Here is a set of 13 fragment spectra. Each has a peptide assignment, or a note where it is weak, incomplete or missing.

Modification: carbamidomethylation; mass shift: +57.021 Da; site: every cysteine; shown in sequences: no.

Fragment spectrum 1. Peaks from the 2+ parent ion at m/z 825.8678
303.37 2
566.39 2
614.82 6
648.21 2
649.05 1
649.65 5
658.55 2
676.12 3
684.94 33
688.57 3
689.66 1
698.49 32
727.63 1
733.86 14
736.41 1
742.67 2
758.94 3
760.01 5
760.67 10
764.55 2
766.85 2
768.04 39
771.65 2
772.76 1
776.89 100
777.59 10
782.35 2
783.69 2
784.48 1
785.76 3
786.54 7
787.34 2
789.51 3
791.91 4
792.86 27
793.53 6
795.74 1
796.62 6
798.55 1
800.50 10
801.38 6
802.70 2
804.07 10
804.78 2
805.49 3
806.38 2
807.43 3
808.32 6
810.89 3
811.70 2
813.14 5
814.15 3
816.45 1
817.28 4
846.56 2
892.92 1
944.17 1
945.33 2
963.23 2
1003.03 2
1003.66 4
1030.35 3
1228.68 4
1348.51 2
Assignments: y6 688.57, y8 +WE 1003.66, y10 +PK 1228.68, y10²⁺ 614.82, y11²⁺ +S[Phospho] 698.49, y12²⁺ +A 733.86, b12 1348.51, y7-NH3 800.50, y11-H3PO4²⁺ 649.65, y12-H3PO4²⁺ 684.94, b7-H3PO4 736.41, b8-H2O 945.33, prec-H3PO4²⁺ 776.89, y6+i 689.66, y7-NH3+i 801.38
Candidates: {"SPAS[Phospho]PKWEQAGEQR": 0.99}
Chemical formula: C67H104N21O26P | Precursor error: +0.7 ppm | Share of listed intensity explained: 52% | Taxon: Mus musculus | Measured neutral mass: 1649.721 Da

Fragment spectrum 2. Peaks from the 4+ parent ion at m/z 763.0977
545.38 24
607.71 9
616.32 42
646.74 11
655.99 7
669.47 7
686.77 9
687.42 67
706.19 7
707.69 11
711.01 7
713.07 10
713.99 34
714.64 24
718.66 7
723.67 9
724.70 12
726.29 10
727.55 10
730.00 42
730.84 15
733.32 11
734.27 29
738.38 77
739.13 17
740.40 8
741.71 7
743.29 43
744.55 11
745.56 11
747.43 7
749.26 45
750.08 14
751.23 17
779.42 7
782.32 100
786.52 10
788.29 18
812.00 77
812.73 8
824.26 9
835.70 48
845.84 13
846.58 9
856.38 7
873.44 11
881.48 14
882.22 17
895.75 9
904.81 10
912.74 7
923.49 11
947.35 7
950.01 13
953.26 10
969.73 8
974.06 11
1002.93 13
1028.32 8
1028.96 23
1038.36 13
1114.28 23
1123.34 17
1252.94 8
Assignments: y5 545.38, y6 +A 616.32, y7 +A 687.42, y8 +V 786.52, y9 +S 873.44, y19²⁺ 923.49, b7 779.42, b15²⁺ 824.26, b18²⁺ +EEV 1002.93, b19²⁺ +A 1038.36, y7-H2O 669.47, y9-NH3 856.38, b14-H3PO4²⁺ 711.01, b24²⁺ or b25-H3PO4²⁺ 1252.94, prec-H3PO4⁴⁺ 738.38
Candidates: {"AIS[Phospho]VRGDS[Phospho]EEVSGAEEEVATSVAAPTTVK": 0.50, "AIS[Phospho]VRGDSEEVS[Phospho]GAEEEVATSVAAPTTVK": 0.25, "AISVRGDS[Phospho]EEVS[Phospho]GAEEEVATSVAAPTTVK": 0.20}
The doubt is over which residue is modified.
Taxon: Mus musculus | Measured neutral mass: 3048.362 Da

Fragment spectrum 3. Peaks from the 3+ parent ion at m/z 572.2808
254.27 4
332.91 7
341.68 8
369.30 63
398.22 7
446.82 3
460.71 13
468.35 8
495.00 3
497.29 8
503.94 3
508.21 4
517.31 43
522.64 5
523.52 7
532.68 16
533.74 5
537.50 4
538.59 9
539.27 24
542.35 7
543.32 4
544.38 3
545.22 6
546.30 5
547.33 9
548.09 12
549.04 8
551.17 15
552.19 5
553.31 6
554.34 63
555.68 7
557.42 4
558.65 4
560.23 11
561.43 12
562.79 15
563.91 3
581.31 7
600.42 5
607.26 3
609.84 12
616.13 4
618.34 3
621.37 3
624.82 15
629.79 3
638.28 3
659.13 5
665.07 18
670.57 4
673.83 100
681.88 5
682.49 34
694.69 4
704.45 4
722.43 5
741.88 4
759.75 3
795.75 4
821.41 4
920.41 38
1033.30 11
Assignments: y3 +PPR 369.30, y4 +Q 497.29, y5 +G 554.34, y7²⁺ +LQ 398.22, b7 821.41, b8 +V 920.41, b8²⁺ 460.71, b9²⁺ +L 517.31, b11²⁺ +QG 609.84, b12²⁺ +Q 673.83, b9-H3PO4²⁺ 468.35, b10-H3PO4²⁺ 532.68, b12-H3PO4²⁺ 624.82, b12-H2O²⁺ 665.07, y6 or y13-H3PO4²⁺ 682.49
Candidates: {"RPS[Phospho]TSPDVLQGQPPR": 0.50, "RPSTS[Phospho]PDVLQGQPPR": 0.40, "RPST[Phospho]SPDVLQGQPPR": 0.05}
The doubt is over which residue is modified.
Taxon: Mus musculus | Measured neutral mass: 1713.821 Da

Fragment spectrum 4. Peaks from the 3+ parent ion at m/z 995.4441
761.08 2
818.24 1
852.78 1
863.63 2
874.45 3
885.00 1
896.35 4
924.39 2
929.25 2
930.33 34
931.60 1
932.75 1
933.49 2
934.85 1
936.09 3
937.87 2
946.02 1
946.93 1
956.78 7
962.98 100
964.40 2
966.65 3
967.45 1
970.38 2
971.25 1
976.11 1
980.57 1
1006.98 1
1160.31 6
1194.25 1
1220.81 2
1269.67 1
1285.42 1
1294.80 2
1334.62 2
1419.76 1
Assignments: y8 874.45, y20²⁺ 1160.31, b20²⁺ 1220.81, prec-H3PO4³⁺ 962.98
Candidates: {"S[Phospho]LMSS[Phospho]PEDLTKDFEELKAEEIDVAK": 0.35, "SLMS[Phospho]S[Phospho]PEDLTKDFEELKAEEIDVAK": 0.20, "SLMSS[Phospho]PEDLT[Phospho]KDFEELKAEEIDVAK": 0.15, "S[Phospho]LMSSPEDLT[Phospho]KDFEELKAEEIDVAK": 0.05}
The doubt is over which residue is modified.
Measured neutral mass: 2983.310 Da

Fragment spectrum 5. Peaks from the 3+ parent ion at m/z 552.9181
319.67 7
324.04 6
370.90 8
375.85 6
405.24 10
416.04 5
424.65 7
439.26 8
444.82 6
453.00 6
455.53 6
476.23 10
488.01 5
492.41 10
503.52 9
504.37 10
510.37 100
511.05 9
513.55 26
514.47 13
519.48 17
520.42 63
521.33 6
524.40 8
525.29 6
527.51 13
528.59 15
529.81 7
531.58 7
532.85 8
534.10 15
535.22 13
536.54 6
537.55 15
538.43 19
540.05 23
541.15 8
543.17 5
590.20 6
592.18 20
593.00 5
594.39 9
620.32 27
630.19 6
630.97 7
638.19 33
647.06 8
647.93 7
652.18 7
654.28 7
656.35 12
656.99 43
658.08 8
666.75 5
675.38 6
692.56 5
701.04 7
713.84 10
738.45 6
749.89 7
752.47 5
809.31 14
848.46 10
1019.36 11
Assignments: y6 738.45, y7 +A 809.31, y7²⁺ 405.24, y9 +PL 1019.36, y9²⁺ 510.37, b5 638.19, b7 +PL 848.46, b7²⁺ 424.65, b10²⁺ +AS[Phospho]P 592.18, b11²⁺ +E 656.99, b4-H3PO4 439.26, b5-H2O 620.32, b7-H3PO4²⁺ 375.85, b10-H3PO4²⁺ 543.17, b12-H3PO4²⁺ 656.35, prec-H3PO4³⁺ 520.42
Candidates: {"RNS[Phospho]VTPLAS[Phospho]PEPTK": 0.90}
Chemical formula: C64H111N19O28P2 | Precursor error: +0.2 ppm | Share of listed intensity explained: 46% | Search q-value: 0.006 | Taxon: Mus musculus | Measured neutral mass: 1655.732 Da

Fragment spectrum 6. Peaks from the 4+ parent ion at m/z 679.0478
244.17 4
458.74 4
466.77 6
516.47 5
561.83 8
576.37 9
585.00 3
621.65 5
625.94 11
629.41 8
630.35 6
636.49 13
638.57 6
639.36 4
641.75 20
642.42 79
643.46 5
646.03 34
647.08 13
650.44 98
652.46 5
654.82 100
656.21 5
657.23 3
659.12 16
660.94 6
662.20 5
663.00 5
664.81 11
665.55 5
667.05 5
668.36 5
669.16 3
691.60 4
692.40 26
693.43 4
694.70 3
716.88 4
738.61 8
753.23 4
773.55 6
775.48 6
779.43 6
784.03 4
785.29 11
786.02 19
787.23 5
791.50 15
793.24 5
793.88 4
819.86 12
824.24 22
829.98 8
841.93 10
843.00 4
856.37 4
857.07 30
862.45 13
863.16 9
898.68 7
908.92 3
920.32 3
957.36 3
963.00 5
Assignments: y2 +PK 244.17, y6 692.40, y12²⁺ 716.88, y14²⁺ +HL 841.93, y14³⁺ 561.83, y20³⁺ 819.86, y21³⁺ +Q 862.45, b10²⁺ 641.75, b20³⁺ 824.24, b16-H3PO4³⁺ 642.42, b20-H3PO4³⁺ 791.50, prec-H3PO4⁴⁺ 654.82, y6+i 693.43
Candidates: {"KQDEYHMVHLVCASRS[Phospho]PPSS[Phospho]PK": 0.55, "KQDEYHMVHLVCAS[Phospho]RSPPSS[Phospho]PK": 0.20, "KQDEYHMVHLVCASRS[Phospho]PPS[Phospho]SPK": 0.10, "KQDEYHMVHLVCASRSPPS[Phospho]S[Phospho]PK": 0.05}
The doubt is over which residue is modified.
Taxon: Mus musculus | Measured neutral mass: 2712.162 Da

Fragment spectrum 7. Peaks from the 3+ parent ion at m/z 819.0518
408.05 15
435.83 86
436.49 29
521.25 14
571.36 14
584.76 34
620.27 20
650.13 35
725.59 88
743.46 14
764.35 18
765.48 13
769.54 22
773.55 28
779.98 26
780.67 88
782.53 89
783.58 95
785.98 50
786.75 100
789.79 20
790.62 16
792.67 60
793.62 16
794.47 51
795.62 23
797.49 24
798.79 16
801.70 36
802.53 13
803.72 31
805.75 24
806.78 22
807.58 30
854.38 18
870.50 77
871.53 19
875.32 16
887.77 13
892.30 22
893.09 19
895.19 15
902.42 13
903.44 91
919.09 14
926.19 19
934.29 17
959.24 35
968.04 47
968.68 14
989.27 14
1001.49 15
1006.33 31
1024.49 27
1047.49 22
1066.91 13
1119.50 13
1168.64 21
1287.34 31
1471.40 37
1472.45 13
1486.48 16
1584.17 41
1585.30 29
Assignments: y10 1001.49, y11 +S[Phospho] 1168.64, y11²⁺ 584.76, y12²⁺ +A 620.27, y14²⁺ +PL 725.59, y15²⁺ +N 782.53, y17²⁺ +NQ 903.44, y18²⁺ +E 968.04, y19²⁺ +I 1024.49, b3 +DYE 408.05, b4 +I 521.25, b5 +E 650.13, b6 +N 764.35, b7 +Q 892.30, b8 +N 1006.33, b11 +PLA 1287.34, b16²⁺ 934.29, b18²⁺ +LL 1047.49, b20²⁺ +GS 1119.50, y16-H3PO4²⁺ 797.49, y17-H3PO4²⁺ 854.38, y18-H3PO4²⁺ 919.09, b8-NH3 989.27, b19-H2O²⁺ 1066.91, y12-H3PO4²⁺ or y6-NH3 571.36, prec-H3PO4³⁺ 786.75
Candidates: {"DYEIENQNPLAS[Phospho]PTNTLLGSAK": 0.90}
Chemical formula: C102H164N27O41P | Precursor error: +0.8 ppm | Share of listed intensity explained: 42% | Taxon: Mus musculus | Measured neutral mass: 2454.134 Da

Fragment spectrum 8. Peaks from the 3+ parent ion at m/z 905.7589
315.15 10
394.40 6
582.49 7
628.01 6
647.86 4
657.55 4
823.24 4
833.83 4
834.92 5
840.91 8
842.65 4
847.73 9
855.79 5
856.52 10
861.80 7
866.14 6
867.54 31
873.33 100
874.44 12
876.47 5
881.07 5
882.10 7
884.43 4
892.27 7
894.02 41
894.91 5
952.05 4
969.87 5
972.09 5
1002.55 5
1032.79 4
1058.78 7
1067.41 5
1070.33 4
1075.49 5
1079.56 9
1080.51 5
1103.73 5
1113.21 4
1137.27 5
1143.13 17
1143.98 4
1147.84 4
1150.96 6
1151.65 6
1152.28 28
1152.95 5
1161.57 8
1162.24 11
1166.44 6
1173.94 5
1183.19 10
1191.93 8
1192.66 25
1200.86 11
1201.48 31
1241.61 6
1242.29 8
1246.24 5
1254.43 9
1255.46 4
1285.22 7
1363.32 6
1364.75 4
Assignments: y3 +PAK 315.15, y6 +PAV 582.49, y12 1254.43, y12²⁺ 628.01, y21²⁺ 1161.57, b4 394.40, b10 1079.56, b11 +S 1166.44, b12²⁺ +Q 647.86, b21²⁺ 1151.65, b22²⁺ +V 1201.48, b17-H3PO4²⁺ 882.10, b22-H3PO4²⁺ 1152.28, prec-H3PO4³⁺ 873.33, b10+i 1080.51, y12+i 1255.46
Candidates: {"KPPAPPS[Phospho]PVQSQS[Phospho]PSTNWSPAVPAK": 0.85, "KPPAPPS[Phospho]PVQS[Phospho]QSPSTNWSPAVPAK": 0.05}
The doubt is over which residue is modified.
Chemical formula: C115H181N31O41P2 | Precursor error: +1.6 ppm | Share of listed intensity explained: 39% | Taxon: Mus musculus | Measured neutral mass: 2714.255 Da

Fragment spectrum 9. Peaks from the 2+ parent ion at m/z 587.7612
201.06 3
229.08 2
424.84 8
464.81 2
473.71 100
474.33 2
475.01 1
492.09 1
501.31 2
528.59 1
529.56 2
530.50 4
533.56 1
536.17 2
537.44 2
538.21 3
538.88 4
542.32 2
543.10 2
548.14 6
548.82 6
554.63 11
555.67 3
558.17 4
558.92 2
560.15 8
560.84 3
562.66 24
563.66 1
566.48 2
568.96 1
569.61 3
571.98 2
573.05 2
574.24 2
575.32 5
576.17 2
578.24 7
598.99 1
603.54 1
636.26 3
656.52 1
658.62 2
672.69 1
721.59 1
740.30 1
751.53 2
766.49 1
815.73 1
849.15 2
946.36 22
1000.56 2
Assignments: y7 849.15, y8 +P 946.36, y8²⁺ 473.71, y5-H3PO4 501.31, y8-H3PO4²⁺ 424.84, b5-H2O 558.17, a2 201.06, a5 548.14
Candidates: {"DIPSYGS[Phospho]LSR": 0.50, "DIPSYGSLS[Phospho]R": 0.40}
The doubt is over which residue is modified.
Taxon: Mus musculus | Measured neutral mass: 1173.508 Da

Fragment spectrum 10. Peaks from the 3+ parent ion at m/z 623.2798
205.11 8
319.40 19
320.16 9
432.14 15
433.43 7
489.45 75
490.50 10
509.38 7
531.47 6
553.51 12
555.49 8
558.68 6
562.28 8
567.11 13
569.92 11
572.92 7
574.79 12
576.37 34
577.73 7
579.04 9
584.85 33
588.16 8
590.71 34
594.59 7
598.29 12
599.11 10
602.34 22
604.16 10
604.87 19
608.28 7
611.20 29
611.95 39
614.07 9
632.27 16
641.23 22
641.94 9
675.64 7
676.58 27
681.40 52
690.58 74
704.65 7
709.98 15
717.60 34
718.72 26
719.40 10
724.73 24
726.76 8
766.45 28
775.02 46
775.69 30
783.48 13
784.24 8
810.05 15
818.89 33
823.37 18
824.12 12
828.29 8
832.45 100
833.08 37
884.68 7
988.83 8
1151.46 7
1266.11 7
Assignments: y3 +SGR 319.40, y5 +GI 489.45, y6 +L 602.34, y7 +D 717.60, y12²⁺ 641.23, y13²⁺ +S[Phospho] 724.73, y14²⁺ +T 775.02, y15²⁺ +D 832.45, y15³⁺ 555.49, b2 +GF 205.11, b5 +DTS[Phospho] 588.16, b10 1151.46, b10²⁺ 576.37, b12²⁺ +DL 690.58, b14²⁺ +GI 775.69, b15²⁺ +S 818.89, y13-H3PO4²⁺ 675.64, y15-H3PO4²⁺ 783.48, b11-H3PO4²⁺ 584.85, b12-H2O²⁺ 681.40, b13-H2O²⁺ 709.98, b14-H3PO4²⁺ 726.76, b15-H2O²⁺ 810.05, prec-H3PO4³⁺ 590.71, y5+i 490.50
Candidates: {"GFDTS[Phospho]PEHSLDLGISGR": 0.70, "GFDTSPEHS[Phospho]LDLGISGR": 0.30}
The doubt is over which residue is modified.
Taxon: Mus musculus | Measured neutral mass: 1866.818 Da

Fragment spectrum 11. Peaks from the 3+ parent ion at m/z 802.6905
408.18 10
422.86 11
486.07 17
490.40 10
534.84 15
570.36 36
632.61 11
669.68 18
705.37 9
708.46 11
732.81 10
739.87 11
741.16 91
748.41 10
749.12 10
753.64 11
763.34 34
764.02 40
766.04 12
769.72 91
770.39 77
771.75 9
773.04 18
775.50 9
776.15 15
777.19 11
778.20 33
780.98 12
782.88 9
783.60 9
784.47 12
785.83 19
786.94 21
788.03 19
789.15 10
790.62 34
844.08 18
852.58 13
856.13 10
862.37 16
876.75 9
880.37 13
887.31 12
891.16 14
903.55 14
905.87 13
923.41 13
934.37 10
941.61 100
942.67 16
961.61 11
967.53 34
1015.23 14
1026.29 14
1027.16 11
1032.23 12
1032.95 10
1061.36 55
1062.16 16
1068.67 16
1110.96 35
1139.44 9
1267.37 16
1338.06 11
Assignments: y10²⁺ 534.84, y11 +A 1139.44, y11²⁺ 570.36, y17²⁺ 887.31, y19²⁺ +YN 1026.29, b11 1267.37, b12²⁺ +A 669.68, b17²⁺ 923.41, b19²⁺ +AL 1015.23, b14-H3PO4²⁺ 732.81, y8 or y16²⁺ 844.08, prec-H3PO4³⁺ 769.72
Candidates: {"ILEYNSDGDFLAGS[Phospho]PDAALDSR": 0.90}
Chemical formula: C100H153N26O41P | Precursor error: +3.0 ppm | Share of listed intensity explained: 20% | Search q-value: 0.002 | Taxon: Mus musculus | Measured neutral mass: 2405.050 Da

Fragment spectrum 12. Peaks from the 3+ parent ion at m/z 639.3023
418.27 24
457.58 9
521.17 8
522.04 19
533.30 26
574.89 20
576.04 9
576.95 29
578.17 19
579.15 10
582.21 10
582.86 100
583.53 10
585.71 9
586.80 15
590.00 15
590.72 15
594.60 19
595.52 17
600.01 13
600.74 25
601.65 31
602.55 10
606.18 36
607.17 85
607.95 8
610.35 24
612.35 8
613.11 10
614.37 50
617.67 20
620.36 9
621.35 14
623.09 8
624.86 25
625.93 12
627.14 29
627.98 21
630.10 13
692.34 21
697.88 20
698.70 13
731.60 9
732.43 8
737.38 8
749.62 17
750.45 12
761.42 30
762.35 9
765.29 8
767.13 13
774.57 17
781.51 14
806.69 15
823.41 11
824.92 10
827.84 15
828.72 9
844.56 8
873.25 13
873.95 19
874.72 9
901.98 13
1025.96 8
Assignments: y4 418.27, y5 +D 533.30, y7 +DL 761.42, y14²⁺ 697.88, y15²⁺ +S[Phospho] 781.51, y17³⁺ +PS 582.86, y18²⁺ +G 901.98, y18³⁺ 601.65, b14²⁺ 692.34, b17²⁺ +DGV 827.84, b11²⁺ or b5 522.04, y7+i 762.35
Candidates: {"LGPSS[Phospho]PAHSGALDLDGVSR": 0.65, "LGPSSPAHS[Phospho]GALDLDGVSR": 0.30}
The doubt is over which residue is modified.
Taxon: Mus musculus | Measured neutral mass: 1914.885 Da

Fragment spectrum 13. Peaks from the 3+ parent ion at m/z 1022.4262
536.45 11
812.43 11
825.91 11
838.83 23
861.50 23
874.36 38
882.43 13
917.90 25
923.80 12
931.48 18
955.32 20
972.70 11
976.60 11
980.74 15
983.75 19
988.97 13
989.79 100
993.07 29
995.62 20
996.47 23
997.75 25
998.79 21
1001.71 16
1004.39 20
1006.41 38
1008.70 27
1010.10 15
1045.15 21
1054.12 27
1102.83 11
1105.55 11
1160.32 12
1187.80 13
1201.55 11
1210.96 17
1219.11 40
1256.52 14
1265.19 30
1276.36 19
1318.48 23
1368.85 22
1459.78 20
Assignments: y4 536.45, y7 +PEV 861.50, y8 +D 976.60, y9 +E 1105.55, y13²⁺ 838.83, y14²⁺ +A 874.36, y15²⁺ +V 923.80, y20²⁺ 1219.11, y21²⁺ +D 1276.36, y23²⁺ +AN 1368.85, b12 1318.48, b17²⁺ 980.74, b22²⁺ 1265.19, b22-H2O²⁺ 1256.52, b18-H3PO4²⁺ or y16-H2O²⁺ 996.47, b19-H3PO4²⁺ or y17-H2O²⁺ 1054.12, b19²⁺ or b20-H3PO4²⁺ 1102.83, prec-H3PO4³⁺ 989.79
Candidates: {"NLTANDPSQDYVAS[Phospho]DCEEDPEVEFLK": 0.85}
Chemical formula: C126H190N31O54PS | Precursor error: +1.1 ppm | Share of listed intensity explained: 50% | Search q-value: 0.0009 | Taxon: Mus musculus | Measured neutral mass: 3064.257 Da

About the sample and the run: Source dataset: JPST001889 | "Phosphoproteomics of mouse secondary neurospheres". The sample was taken from Mus musculus. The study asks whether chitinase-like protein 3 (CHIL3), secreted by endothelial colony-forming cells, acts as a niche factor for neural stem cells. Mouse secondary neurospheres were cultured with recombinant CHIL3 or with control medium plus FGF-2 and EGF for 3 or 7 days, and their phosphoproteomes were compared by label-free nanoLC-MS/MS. Proteins extracted from secondary neurospheres, digested, phosphopeptides enriched by HAMMOC (hydroxy acid-modified metal oxide chromatography), label-free nanoLC-MS/MS on LTQ Orbitrap, Mascot search, phosphopeptide peak areas clustered. Protease used: trypsin. These spectra were measured on LTQ Orbitrap. Fragment m/z values are accurate only to about 0.5.